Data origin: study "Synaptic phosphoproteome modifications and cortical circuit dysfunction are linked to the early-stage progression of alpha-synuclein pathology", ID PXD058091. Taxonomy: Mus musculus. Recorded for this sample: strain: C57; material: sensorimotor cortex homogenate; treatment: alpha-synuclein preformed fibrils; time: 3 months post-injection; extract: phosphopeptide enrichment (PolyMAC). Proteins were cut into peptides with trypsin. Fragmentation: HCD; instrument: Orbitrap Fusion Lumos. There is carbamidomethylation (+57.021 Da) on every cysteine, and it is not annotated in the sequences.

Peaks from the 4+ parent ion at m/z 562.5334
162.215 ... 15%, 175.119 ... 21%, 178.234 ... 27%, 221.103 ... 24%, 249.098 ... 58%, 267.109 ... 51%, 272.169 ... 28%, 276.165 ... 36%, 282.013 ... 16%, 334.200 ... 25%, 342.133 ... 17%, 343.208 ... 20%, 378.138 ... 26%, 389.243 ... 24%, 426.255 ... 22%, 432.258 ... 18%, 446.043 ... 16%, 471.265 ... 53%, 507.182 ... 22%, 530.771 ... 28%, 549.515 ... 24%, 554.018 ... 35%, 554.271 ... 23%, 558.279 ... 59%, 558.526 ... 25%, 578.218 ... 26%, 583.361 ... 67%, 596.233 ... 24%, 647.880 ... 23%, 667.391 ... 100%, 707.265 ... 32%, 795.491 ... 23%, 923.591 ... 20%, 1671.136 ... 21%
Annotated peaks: 175.119: y1, 272.169: y2, 343.208: y3, 471.265: y4, 667.391: y6, 334.200: y6(2+), 795.491: y7, 923.591: y8, 583.361: y11(2+), 389.243: y11(3+), 647.880: y12(2+), 432.258: y12(3+), 267.109: b2, 596.233: b5, 249.098: b2-H2O, 378.138: b3-H2O, 507.182: b4-H2O, 578.218: b5-H2O, 707.265: b6-H2O, 558.279: p-NH3(4+), 558.526: p-NH3(4+) iso1
Plausible peptides:
1. EHEEAENNEGGKKKPVQAPR, probability 99%
Mods: none | Theoretical neutral mass: 2246.1040 Da | Organism: Mus musculus | Neutral mass: 2246.104 Da | Residues the ladder does not order: E1-H2, E3-A5, E6-N8, G10-K12, P15-V16